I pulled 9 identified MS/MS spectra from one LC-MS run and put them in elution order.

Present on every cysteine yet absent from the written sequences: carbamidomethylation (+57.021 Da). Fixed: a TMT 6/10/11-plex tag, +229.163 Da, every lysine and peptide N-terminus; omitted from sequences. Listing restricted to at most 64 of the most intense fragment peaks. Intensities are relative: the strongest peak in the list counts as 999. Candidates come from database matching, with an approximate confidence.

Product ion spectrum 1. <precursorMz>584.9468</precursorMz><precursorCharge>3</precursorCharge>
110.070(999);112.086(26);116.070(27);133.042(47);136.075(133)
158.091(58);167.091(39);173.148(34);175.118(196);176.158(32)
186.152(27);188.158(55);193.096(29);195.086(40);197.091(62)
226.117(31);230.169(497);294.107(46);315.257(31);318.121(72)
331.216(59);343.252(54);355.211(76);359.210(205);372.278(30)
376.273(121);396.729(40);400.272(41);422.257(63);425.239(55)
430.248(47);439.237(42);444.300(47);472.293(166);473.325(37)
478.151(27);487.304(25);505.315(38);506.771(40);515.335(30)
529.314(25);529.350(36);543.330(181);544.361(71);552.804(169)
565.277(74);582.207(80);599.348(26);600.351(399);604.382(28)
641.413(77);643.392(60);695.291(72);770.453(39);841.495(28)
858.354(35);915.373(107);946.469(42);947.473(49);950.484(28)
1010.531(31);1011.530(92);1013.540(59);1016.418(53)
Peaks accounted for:
mz,ion
175.12,y1+ +R
582.21,y4+ +SCC
695.29,y5+ +L
858.35,y6+ +Y
915.37,y7+ +G
1016.42,y8+ +T
359.21,b1+ +E
472.29,b2+ +L
543.33,b3+ +A
600.35,b4+ +G
158.09,y1-NH3+
318.12,y2-NH3+
478.15,y3-NH3+
439.24,b7-H2O++
331.22,a1+
444.30,a2+
515.34,a3+
167.09,GH-CO internal
195.09,GH internal
110.07,immonium H
112.09,immonium R-NH3
133.04,immonium C(cam)
136.08,immonium Y
230.17,cleaved tag
Proposed peptide: ELAGHTGYLSCCR
Posterior probability: 0.99
Alternative assignments: none in contention

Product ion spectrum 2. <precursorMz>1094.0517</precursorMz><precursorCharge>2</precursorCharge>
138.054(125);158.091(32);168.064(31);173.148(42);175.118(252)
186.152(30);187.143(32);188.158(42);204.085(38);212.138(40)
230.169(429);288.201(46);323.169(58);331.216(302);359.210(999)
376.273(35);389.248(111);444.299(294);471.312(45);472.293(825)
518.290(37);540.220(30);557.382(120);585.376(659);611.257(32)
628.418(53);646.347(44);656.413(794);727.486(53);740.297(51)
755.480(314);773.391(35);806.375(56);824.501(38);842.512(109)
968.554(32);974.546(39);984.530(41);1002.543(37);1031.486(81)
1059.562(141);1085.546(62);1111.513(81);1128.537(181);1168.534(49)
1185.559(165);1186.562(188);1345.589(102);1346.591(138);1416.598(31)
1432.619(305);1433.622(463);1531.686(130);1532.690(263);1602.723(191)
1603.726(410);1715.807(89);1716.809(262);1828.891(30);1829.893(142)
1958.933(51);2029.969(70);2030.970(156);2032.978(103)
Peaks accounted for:
mz,ion
175.12,y1+ +R
288.20,y2+ +I
389.25,y3+ +T
518.29,y4+ +E
646.35,y5+ +Q
806.38,y6+ +C
1031.49,y8+ +PQ
1128.54,y9+ +P
1185.56,y10+ +G
1345.59,y11+ +C
1432.62,y12+ +S
1531.69,y13+ +V
1602.72,y14+ +A
1715.81,y15+ +I
1828.89,y16+ +I
359.21,b1+ +E
472.29,b2+ +I
585.38,b3+ +I
656.41,b4+ +A
755.48,b5+ +V
842.51,b6+ +S
1002.54,b7+ +C
1059.56,b8+ +G
158.09,y1-NH3+
1111.51,y9-NH3+
1168.53,y10-NH3+
824.50,b6-H2O+
984.53,b7-H2O+
331.22,a1+
444.30,a2+
557.38,a3+
628.42,a4+
727.49,a5+
974.55,a7+
1085.55,precursor-NH3++
323.17,PPQ internal
611.26,PPQCQ internal
740.30,PPQCQE internal
230.17,cleaved tag
1186.56,y10+ 13C
1346.59,y11+ 13C
1433.62,y12+ 13C
Proposed peptide: EIIAVSCGPPQCQETIR
Posterior probability: 0.99
Alternative assignments: none in contention

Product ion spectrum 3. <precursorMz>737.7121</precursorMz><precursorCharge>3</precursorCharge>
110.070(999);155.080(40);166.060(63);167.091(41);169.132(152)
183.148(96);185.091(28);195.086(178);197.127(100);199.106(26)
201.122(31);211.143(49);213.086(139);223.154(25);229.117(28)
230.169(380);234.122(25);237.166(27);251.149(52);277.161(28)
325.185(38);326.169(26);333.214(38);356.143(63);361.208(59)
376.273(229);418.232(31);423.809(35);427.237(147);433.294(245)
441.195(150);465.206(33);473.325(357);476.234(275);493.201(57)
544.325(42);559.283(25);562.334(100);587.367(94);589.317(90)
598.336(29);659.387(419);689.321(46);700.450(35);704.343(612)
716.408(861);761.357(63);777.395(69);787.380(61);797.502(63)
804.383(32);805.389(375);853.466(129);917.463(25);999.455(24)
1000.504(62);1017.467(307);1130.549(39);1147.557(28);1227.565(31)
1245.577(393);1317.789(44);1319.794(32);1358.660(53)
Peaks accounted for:
mz,ion
376.27,y1+ +K
433.29,y2+ +G
562.33,y3+ +E
659.39,y4+ +P
716.41,y5+ +G
853.47,y6+ +H
427.24,y6++
361.21,b1+ +M
476.23,b2+ +D
589.32,b3+ +I
704.34,b4+ +D
805.39,b5+ +T
1017.47,b7+ +PD
1130.55,b8+ +I
1245.58,b9+ +D
1358.66,b10+ +I
544.33,y3-H2O+
418.23,y6-H2O++
787.38,b5-H2O+
999.46,b7-H2O+
1227.57,b9-H2O+
333.21,a1+
777.40,a5+
155.08,GP internal
167.09,HG-CO internal
185.09,PD-CO internal
195.09,HG internal
199.11,TP internal
201.12,DI-CO internal
213.09,PD internal
223.15,IH-CO internal
229.12,DI internal
251.15,IH internal
326.17,PDI internal
441.20,PDID internal
110.07,immonium H
230.17,cleaved tag
Proposed peptide: MDIDTPDIDIHGPEGK
Posterior probability: 0.99
Alternative assignments: none in contention

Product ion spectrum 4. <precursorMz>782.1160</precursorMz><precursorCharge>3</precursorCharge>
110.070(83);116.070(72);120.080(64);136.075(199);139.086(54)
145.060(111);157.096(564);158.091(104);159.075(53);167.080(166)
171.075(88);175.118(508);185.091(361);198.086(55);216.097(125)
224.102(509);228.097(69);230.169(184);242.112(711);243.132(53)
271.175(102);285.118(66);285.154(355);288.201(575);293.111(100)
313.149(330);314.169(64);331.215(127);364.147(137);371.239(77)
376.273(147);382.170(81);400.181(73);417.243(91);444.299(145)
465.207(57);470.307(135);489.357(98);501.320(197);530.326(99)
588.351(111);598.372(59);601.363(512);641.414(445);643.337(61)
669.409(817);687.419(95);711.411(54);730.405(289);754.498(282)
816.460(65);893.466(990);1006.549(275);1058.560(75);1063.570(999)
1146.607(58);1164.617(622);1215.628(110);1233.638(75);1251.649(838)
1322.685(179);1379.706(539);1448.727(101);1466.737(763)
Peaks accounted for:
mz,ion
376.27,y1+ +K
489.36,y2+ +I
588.35,b4+
687.42,b5+ +V
816.46,b6+ +E
1058.56,b9+ +QGG
669.41,b5-H2O+
230.17,cleaved tag
Proposed peptide: STAVVEQGGIQTVDQLIK
Posterior probability: 0.90
Alternative assignments: none in contention

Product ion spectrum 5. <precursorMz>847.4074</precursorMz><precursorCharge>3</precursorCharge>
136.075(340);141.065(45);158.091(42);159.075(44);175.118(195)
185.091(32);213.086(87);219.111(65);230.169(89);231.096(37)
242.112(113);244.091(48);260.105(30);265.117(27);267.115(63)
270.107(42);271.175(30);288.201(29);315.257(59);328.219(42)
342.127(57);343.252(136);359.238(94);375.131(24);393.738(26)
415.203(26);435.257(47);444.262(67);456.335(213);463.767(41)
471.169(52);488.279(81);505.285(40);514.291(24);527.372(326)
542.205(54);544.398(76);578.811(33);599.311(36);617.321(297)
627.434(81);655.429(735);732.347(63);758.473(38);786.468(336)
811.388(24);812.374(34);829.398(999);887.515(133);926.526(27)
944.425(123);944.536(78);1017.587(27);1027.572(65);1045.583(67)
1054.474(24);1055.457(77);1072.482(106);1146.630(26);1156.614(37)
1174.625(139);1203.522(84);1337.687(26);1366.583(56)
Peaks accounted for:
mz,ion
175.12,y1+ +R
288.20,y2+ +L
359.24,y3+ +A
488.28,y4+ +E
617.32,y5+ +E
732.35,y6+ +D
829.40,y7+ +P
415.20,y7++
944.43,y8+ +D
1072.48,y9+ +Q
1203.52,y10+ +M
1366.58,y11+ +Y
343.25,b1+ +I
456.34,b2+ +L
527.37,b3+ +A
655.43,b4+ +Q
786.47,b5+ +M
887.52,b6+ +T
944.54,b7+ +G
1045.58,b8+ +T
1174.63,b9+ +E
1337.69,b10+ +Y
158.09,y1-NH3+
271.18,y2-NH3+
599.31,y5-H2O+
811.39,y7-H2O+
812.37,y7-NH3+
1054.47,y9-H2O+
1055.46,y9-NH3+
926.53,b7-H2O+
1027.57,b8-H2O+
1156.61,b9-H2O+
315.26,a1+
627.43,a4+
758.47,a5+
1017.59,a8+
1146.63,a9+
141.07,TG-H2O internal
159.08,TG internal
185.09,DP-CO internal
213.09,DP internal
231.10,TE internal
244.09,QD internal
260.11,QM internal
342.13,PDE internal
375.13,MQD internal
471.17,PDEE internal
542.21,PDEEA internal
136.08,immonium Y
230.17,cleaved tag
Proposed peptide: ILAQMTGTEYMQDPDEEALR
Posterior probability: 0.99
Alternative assignments: none in contention

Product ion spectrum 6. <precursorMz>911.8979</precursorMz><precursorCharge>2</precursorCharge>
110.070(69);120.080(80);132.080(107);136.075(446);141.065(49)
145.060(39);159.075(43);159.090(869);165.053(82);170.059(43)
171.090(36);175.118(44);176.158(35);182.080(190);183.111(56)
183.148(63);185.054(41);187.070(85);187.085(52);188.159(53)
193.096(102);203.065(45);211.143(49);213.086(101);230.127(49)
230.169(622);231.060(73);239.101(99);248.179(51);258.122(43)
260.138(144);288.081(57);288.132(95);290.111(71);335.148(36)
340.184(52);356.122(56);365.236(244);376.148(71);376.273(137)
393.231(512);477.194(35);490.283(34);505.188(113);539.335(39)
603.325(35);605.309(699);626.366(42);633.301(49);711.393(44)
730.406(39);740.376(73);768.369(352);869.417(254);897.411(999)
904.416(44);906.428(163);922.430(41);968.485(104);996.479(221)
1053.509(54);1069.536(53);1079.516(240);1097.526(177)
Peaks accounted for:
mz,ion
182.08,y1+ +Y
239.10,y2+ +G
393.23,b1+ +Y
490.28,b2+ +P
605.31,b3+ +D
768.37,b4+ +Y
897.41,b5+ +E
996.48,b6+ +V
1097.53,b7+ +T
1079.52,b7-H2O+
365.24,a1+
740.38,a4+
869.42,a5+
968.49,a6+
1069.54,a7+
159.08,AD-CO internal
187.07,AD internal
203.07,DD-CO internal
213.09,PD internal
230.13,WA-CO internal
231.06,DD internal
258.12,WA internal
260.14,TW-CO internal
288.08,DDG internal
288.13,TW internal
376.15,PDY internal
505.19,PDYE internal
136.08,immonium Y
159.09,immonium W
230.17,cleaved tag
Proposed peptide: YPDYEVTWADDGY
Posterior probability: 0.99
Alternative assignments: none in contention

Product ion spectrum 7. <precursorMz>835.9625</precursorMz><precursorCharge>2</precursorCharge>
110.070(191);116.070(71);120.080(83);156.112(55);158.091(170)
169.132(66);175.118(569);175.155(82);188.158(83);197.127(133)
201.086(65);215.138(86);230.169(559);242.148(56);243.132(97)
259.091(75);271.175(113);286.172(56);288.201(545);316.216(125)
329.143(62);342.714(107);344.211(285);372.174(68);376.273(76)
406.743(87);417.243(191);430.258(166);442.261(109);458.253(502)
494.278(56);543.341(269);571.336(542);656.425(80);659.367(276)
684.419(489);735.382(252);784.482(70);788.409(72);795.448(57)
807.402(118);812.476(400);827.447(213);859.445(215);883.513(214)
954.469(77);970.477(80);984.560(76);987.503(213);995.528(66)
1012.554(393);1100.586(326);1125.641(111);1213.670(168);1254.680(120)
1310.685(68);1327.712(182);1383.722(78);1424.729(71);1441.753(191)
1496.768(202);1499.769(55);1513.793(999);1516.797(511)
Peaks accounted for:
mz,ion
175.12,y1+ +R
288.20,y2+ +L
417.24,y3+ +E
659.37,y5+ +LE
788.41,y6+ +E
859.45,y7+ +A
987.50,y8+ +Q
1100.59,y9+ +L
1213.67,y10+ +L
1327.71,y11+ +N
344.21,b1+ +N
458.25,b2+ +N
571.34,b3+ +L
684.42,b4+ +L
812.48,b5+ +Q
883.51,b6+ +A
1012.55,b7+ +E
1125.64,b8+ +L
1254.68,b9+ +E
1383.72,b10+ +E
158.09,y1-NH3+
271.18,y2-NH3+
970.48,y8-NH3+
1310.69,y11-NH3+
795.45,b5-NH3+
995.53,b7-NH3+
316.22,a1+
430.26,a2+
543.34,a3+
656.43,a4+
784.48,a5+
984.56,a7+
827.45,precursor-NH3++
201.09,AE internal
215.14,EL-CO internal
242.15,LQ internal
243.13,EL internal
259.09,EE internal
329.14,QAE internal
372.17,ELE internal
230.17,cleaved tag
Proposed peptide: NNLLQAELEELR
Posterior probability: 0.99
Alternative assignments: none in contention

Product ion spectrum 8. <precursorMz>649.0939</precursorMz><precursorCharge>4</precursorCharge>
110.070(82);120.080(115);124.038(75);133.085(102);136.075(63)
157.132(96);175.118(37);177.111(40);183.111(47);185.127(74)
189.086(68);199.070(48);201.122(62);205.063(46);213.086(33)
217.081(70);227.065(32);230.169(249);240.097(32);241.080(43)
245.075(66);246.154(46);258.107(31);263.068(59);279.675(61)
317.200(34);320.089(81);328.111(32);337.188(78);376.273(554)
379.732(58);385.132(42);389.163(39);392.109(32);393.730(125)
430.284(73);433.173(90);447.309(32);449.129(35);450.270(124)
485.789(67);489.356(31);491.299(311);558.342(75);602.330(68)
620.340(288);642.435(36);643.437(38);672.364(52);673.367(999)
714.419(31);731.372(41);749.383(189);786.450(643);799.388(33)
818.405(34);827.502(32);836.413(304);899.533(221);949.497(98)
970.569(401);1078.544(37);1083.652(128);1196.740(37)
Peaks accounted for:
mz,ion
376.27,y1+ +K
491.30,y2+ +D
246.15,y2++
620.34,y3+ +E
749.38,y4+ +E
836.41,y5+ +S
949.50,y6+ +L
1078.54,y7+ +E
317.20,b1+ +S
430.28,b2+ +L
558.34,b3+ +Q
673.37,b4+ +D
786.45,b5+ +I
899.53,b6+ +I
970.57,b7+ +A
1083.65,b8+ +I
1196.74,b9+ +L
602.33,y3-H2O+
731.37,y4-H2O+
818.41,y5-H2O+
157.13,IA-CO internal
183.11,LS-H2O internal
185.13,IA internal
189.09,SE-CO internal
199.07,SE-H2O internal
201.12,LS internal
205.06,GM[+15.9949] internal
217.08,SE internal
227.07,DE-H2O internal
245.08,DE internal
263.07,M[+15.9949]D internal
320.09,GM[+15.9949]D internal
392.11,M[+15.9949]DE internal
433.17,LGM[+15.9949]D internal
449.13,GM[+15.9949]DE internal
230.17,cleaved tag
Proposed peptide: SLQDIIAILGM[+15.9949]DELSEEDK
Posterior probability: 0.99
Alternative assignments: none in contention

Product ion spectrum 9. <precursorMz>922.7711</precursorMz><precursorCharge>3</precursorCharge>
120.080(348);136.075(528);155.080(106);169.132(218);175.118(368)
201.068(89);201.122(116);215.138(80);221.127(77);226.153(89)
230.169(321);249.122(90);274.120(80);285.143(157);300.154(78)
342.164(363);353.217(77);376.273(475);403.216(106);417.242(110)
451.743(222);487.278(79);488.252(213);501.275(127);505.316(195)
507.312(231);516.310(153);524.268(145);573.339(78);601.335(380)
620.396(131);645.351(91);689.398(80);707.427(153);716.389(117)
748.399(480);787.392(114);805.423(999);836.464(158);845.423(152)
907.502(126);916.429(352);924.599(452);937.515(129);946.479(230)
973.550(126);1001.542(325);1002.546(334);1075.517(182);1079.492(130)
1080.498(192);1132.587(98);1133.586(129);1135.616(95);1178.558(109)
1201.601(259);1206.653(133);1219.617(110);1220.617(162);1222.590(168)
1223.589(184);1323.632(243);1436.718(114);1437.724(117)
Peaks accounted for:
mz,ion
376.27,y1+ +K
505.32,y2+ +E
787.39,b6+
916.43,b7+ +E
1079.49,b8+ +Y
1178.56,b9+ +V
689.40,y4-CH4SO+
937.52,y6-CH4SO+
120.08,immonium F
136.08,immonium Y
230.17,cleaved tag
Proposed peptide: WGDAGAEYVVESTGNFTTM[+15.9949]EK
Posterior probability: 0.90
Alternative assignments: none in contention

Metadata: They suggest casein labelled with tandem mass tags (TMT) and measured in four runs, possibly as a method or standard test. Digestion was done with trypsin. Precursors were fragmented using HCD.